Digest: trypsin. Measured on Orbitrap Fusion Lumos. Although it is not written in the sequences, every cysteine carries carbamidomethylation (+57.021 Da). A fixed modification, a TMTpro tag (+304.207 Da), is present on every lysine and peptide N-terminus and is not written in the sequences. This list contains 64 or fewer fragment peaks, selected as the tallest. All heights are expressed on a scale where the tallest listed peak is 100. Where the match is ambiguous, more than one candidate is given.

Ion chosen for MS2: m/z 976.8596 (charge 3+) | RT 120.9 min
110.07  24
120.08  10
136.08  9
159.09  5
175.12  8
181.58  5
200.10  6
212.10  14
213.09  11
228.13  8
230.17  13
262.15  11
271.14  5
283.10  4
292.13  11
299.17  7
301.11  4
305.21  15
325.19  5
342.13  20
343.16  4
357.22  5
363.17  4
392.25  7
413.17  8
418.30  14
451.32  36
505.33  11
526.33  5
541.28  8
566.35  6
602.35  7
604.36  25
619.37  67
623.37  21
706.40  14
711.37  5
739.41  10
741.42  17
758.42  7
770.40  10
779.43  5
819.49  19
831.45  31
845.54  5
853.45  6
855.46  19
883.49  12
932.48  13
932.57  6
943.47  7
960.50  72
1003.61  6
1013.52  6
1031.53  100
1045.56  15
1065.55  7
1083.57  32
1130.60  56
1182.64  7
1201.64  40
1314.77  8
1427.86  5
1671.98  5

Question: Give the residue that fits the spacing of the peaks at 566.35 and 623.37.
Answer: The spacing of 57.02 matches glycine (G), whose residue mass is 57.02.

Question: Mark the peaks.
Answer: 136.08 is imm(Y), 200.10 is internal QA, 212.10 is internal NP, 213.09 is internal PD, 228.13 is internal IN, 271.14 is internal QAA, 292.13 is internal AYG, 299.17 is internal AVQ, 305.21 is tag ion, 325.19 is internal INP, 342.13 is internal PDE, 363.17 is internal AYGA, 392.25 is b1, 413.17 is internal PDEA, 451.32 is y1, 505.33 is b2, 566.35 is y2, 602.35 is b3-NH3, 619.37 is b3, 623.37 is y3, 706.40 is y4-CH4SO, 770.40 is y4, 819.49 is y5-CH4SO, 831.45 is b5, 855.46 is y14-H2O^2, 883.49 is y5, 932.57 is y6-CH4SO, 943.47 is b6-NH3, 960.50 is b6, 1003.61 is y7-CH4SO, 1013.52 is b7-H2O, 1031.53 is b7, 1130.60 is b8, 1201.64 is b9

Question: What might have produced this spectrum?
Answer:
1) SINPDEAVAYGAAVQAAILM(+15.99)GDK (almost certain, 99%)

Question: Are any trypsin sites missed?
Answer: Missed cleavages: none.

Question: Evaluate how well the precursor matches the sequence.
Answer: By calculation the m/z is 976.8593, which means an error of +0.3 ppm.

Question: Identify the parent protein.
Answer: Heat shock 70 kDa protein 1-like (Hspa1l, P16627), residues 364 to 386 (shared; other genes: 6).